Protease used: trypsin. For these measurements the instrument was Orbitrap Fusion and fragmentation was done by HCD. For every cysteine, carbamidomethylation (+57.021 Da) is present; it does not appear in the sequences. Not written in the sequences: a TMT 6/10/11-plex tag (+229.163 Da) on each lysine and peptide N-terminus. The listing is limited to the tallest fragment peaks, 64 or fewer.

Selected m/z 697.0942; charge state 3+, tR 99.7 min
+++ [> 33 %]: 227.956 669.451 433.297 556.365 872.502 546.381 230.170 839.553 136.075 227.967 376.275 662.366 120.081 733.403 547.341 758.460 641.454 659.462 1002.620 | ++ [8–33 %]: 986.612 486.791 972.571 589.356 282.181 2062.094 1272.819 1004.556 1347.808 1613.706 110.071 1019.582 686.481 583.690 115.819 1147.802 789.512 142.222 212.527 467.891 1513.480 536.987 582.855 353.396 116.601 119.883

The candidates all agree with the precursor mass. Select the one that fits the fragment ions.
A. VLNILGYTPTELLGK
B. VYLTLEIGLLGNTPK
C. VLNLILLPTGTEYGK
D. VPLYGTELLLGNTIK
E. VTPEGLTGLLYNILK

Which one? A, VLNILGYTPTELLGK. How many b and y ions match? 9 for A, 1 for B, 4 for C, 1 for D and 1 for E.

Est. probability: 99%
Ion assignments: 136.075 = immonium Y, 230.170 = cleaved tag, 376.275 = y1+, 433.297 = y2+, 546.381 = y3+, 556.365 = b3+, 641.454 = y4-H2O+, 659.462 = y4+, 669.451 = b4+, 758.460 = y12-H2O++, 839.553 = b6+, 872.502 = y14-NH3++, 986.612 = y7+, 1002.620 = b7+